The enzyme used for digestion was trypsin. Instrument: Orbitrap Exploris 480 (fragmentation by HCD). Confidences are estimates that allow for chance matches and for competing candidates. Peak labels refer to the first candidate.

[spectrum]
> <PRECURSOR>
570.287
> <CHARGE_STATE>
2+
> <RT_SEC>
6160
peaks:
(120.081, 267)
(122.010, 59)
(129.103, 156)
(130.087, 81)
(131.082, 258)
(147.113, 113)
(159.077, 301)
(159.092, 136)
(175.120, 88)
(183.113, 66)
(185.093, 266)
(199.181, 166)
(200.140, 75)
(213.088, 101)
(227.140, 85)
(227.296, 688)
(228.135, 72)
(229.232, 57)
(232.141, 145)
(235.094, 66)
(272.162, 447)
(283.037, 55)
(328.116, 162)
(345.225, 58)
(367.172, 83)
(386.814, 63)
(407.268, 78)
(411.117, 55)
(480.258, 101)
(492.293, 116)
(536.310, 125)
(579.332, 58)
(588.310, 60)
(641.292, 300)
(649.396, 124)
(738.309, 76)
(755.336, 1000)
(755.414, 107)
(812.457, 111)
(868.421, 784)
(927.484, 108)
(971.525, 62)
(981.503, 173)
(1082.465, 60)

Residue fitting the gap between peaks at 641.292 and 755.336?
Gap 114.044: asparagine (N), residue mass 114.043.

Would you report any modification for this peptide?
Yes, modified as follows: methylthio (MMTS) blocking on C6.

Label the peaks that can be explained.
175.12 -> y1 | 232.14 -> y2 | 345.23 -> y3 | 492.29 -> y4 | 641.29 -> y5 | 755.34 -> y6 | 868.42 -> y7 | 981.50 -> y8 | 159.08 -> b2 | 272.16 -> b3 | 738.31 -> y6-NH3 | 131.08 -> a2 | 200.14 -> int LN-CO | 228.14 -> int LN | 411.12 -> int NC(mmts)F | 120.08 -> Imm-F

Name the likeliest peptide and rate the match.
SALLNC(mmts)FLGR
Chance of being right: 0.99
Lower-ranked matches: n/a

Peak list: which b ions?
b2 and b3.

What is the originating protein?
Mitochondrial Rho GTPase 1 (MIRO1, Q8RXF8), residues 443 to 452 (other genes whose proteins hold it: 2).